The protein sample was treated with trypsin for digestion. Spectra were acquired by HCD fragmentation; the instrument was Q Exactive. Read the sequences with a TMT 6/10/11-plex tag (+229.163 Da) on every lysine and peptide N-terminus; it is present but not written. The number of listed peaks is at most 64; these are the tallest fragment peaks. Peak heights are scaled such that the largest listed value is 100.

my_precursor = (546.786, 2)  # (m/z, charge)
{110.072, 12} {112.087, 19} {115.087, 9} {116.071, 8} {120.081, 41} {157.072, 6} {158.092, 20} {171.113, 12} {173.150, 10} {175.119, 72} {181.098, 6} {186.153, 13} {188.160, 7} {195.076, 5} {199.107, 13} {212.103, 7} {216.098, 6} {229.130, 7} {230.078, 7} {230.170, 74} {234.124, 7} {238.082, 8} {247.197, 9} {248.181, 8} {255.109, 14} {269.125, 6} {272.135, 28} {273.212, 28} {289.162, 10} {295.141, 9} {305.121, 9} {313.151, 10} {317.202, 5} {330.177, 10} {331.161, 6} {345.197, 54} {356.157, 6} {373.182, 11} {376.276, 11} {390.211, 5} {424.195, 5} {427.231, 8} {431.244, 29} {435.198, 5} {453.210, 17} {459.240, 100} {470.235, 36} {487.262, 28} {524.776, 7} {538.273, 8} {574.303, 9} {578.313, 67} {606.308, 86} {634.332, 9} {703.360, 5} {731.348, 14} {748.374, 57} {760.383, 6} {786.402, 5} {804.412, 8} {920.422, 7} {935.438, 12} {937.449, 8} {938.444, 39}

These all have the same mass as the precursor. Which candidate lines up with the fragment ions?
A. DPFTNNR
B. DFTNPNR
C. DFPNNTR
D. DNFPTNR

D.

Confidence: 99%
Assigned peaks: 175.119: y1, 289.162: y2, 390.211: y3, 487.262: y4, 634.332: y5, 748.374: y6, 345.197: b1, 459.240: b2, 606.308: b3, 703.360: b4, 804.412: b5, 158.092: y1-NH3, 272.135: y2-NH3, 373.182: y3-NH3, 470.235: y4-NH3, 731.348: y6-NH3, 786.402: b5-H2O, 317.202: a1, 431.244: a2, 578.313: a3, 538.273: p-NH3 2+, 171.113: internal PT-CO, 181.098: internal PT-H2O, 199.107: internal PT, 216.098: internal TN, 295.141: internal PTN-H2O, 313.151: internal PTN, 112.087: imm(R-NH3), 120.081: imm(F), 230.170: intact tag